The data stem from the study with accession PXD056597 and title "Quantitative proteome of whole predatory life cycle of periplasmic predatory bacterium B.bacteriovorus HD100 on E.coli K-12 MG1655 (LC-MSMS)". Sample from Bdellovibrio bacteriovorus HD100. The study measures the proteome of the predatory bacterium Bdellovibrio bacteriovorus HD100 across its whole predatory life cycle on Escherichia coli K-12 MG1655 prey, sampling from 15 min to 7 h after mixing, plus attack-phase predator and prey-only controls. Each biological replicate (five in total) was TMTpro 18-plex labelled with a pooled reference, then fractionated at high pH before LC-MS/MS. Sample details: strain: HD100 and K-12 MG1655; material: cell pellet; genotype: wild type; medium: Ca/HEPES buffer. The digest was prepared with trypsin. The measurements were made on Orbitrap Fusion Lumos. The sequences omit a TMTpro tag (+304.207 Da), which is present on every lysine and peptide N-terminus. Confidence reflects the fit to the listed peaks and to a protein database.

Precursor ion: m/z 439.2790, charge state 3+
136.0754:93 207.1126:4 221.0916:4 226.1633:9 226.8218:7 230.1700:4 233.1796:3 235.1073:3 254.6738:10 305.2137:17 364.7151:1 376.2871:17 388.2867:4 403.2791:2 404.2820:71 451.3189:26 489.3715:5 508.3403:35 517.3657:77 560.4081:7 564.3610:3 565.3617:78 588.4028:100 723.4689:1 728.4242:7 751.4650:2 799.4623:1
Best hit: VIAYGGK
Confidence: 99%
Close rivals: none close
Modified residues: only the fixed ones
Theoretical neutral mass: 1314.8157 Da
Matched intensity: 96%
Cleavages seen: 6 of 6
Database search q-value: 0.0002
Observed mass: 1314.815 Da
Peak identities:
  588.40 b3
  136.08 imm Y
  565.36 y3
  517.37 b2
  404.28 b1
  508.34 y2
  451.32 y1
  376.29 a1
  305.21 intact tag
  254.67 y2^2
  226.16 y1^2
  728.42 y4
  560.41 a3
  489.37 a2
  221.09 int. YG
  207.11 int. AY-CO
  235.11 int. AY
  751.47 b4
  723.47 a4
  799.46 y5
  364.72 y4^2